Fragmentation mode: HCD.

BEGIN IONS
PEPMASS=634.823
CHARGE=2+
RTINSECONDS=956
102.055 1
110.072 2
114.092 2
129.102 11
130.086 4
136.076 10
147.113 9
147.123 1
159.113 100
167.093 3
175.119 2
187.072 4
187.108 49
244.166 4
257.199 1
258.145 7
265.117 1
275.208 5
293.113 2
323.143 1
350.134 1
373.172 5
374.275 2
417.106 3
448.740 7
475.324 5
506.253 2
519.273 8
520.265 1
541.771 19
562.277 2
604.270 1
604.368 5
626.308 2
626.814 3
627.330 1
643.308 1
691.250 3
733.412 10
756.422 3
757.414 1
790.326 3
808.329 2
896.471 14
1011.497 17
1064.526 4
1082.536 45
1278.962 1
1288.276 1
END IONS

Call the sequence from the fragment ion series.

Converting the precursor at m/z 634.823 (2+) to neutral mass gives 1267.631 Da.

With water plus a proton (19.018) as the starting point, the y ladder from the C-terminus reads:
y1 147.113: +128.095 = K
y2 275.208: +128.095 = K
y3 374.275: +99.067 = V
y4 475.324: +101.049 = T
y5 604.368: +129.044 = E
y6 733.412: +129.044 = E
y7 896.471: +163.059 = Y
y8 1011.497: +115.026 = D
y9 1082.536: +71.039 = A
Interval from the last y ion to the full peptide (MH+): 186.10 = possibly S + V (order not shown)

b ions, from the N-terminus, starting at a proton (1.007):
b2 187.108: +186.101 = possibly S + V (order not shown)
b3 258.145: +71.037 = A
b4 373.172: +115.027 = D

Partial sequence: {186.101}ADYEETVKK.

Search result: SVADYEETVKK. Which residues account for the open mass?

186.101: SV, 186.100 by calculation
The whole peptide comes to 1267.630 Da, against 1267.631 measured.

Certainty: 0.99
Explained peaks:
a2+: 159.113
b2+: 187.108
y9+: 1082.536
y9++: 541.771
y8+: 1011.497
y7+: 896.471
y1-H2O+: 129.102
imm(Y): 136.076
y6+: 733.412
y1+: 147.113
b3+: 258.145
y7++: 448.740
y2+: 275.208
y5+: 604.368
b4+: 373.172
y4+: 475.324
int(AD): 187.072
y1-NH3+: 130.086
y9-H2O+: 1064.526
y3+: 374.275
y8++: 506.253
int(YE): 293.113
precursor-NH3++: 626.308
imm(E): 102.055
int(ADY): 350.134
int(YE-CO): 265.117
y2-H2O+: 257.199